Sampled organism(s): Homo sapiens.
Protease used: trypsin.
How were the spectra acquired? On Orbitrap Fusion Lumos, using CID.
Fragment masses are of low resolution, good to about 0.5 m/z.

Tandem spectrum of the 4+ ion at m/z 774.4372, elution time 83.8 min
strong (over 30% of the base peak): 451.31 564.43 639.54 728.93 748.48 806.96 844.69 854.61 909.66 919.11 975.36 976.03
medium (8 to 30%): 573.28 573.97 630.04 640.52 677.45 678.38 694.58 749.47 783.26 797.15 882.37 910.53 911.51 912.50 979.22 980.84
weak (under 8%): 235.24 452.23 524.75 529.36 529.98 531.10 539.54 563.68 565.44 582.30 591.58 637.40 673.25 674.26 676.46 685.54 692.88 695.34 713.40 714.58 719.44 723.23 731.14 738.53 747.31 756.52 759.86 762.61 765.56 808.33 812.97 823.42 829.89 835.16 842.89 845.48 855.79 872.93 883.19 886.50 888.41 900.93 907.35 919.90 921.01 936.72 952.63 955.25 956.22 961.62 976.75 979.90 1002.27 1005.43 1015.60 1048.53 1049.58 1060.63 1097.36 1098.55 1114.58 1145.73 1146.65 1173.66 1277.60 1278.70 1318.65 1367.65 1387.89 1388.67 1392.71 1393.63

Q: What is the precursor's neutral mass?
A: From (m/z − 1.00728) × 4 we get 3093.720 Da.

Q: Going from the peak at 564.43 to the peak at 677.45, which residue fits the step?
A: Taking the difference yields 113.02, in agreement with leucine or isoleucine (L/I), residue mass 113.08.

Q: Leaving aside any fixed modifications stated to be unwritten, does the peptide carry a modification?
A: Yes, modified as follows: a TMTpro tag on the N-terminus and a TMTpro tag on K22.

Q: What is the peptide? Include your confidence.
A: (+304.21)-GSRPLLSFDPAFDELPHYALLK(+304.21)
Estimated probability: 99%

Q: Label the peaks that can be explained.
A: 451.31 is y1 | 452.23 is y1 13C | 564.43 is y2 | 565.44 is y2 13C | 573.28 is y7++ | 630.04 is y8++ | 639.54 is b9++ | 677.45 is y3 | 678.38 is y3 13C | 694.58 is y9++ | 728.93 is b17+++ | 748.48 is y4 | 749.47 is y4 13C | 783.26 is b18+++ | 797.15 is b12++ | 806.96 is b19+++ | 844.69 is b20+++ | 854.61 is b13++ | 882.37 is b21+++ | 909.66 is y13++ | 911.51 is y5 | 912.50 is y5 13C | 919.11 is b14++ | 975.36 is b15++ | 1015.60 is b7 | 1048.53 is y6 | 1049.58 is y6 13C | 1277.60 is b9 | 1278.70 is b9 13C | 1387.89 is y9